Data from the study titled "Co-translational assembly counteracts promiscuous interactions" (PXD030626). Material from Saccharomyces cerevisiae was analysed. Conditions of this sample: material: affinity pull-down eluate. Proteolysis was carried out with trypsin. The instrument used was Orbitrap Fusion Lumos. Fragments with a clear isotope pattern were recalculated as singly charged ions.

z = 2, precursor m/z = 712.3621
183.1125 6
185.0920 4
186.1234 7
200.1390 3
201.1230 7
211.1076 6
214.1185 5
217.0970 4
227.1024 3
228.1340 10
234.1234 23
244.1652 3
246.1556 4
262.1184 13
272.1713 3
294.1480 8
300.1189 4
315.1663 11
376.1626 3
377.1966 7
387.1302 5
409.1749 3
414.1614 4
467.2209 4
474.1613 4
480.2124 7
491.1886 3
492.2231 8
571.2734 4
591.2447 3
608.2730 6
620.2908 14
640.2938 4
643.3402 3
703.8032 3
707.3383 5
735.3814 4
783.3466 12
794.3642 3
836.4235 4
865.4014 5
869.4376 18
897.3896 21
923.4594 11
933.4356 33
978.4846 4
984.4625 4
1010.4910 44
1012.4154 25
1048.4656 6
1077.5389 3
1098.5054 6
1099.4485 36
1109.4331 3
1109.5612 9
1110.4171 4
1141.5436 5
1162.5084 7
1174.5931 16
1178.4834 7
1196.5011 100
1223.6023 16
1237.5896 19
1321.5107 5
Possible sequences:
1. TVNVSSTTQYAPR [99%]
Precursor mass error: -0.5 ppm
Matched intensity: 19%
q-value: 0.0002
Protein: RNA exonuclease 4 (REX4, Q08237)
Taxon: Saccharomyces cerevisiae
Observed mass: 1422.710 Da
Interpreted peaks: 183.1125 b2-H2O, 201.1230 b2, 272.1713 y2, 315.1663 b3, 571.2734 b6-NH3, 735.3814 y6, 836.4235 y7, 923.4594 y8, 1010.4910 y9, 1109.5612 y10, 1223.6023 y11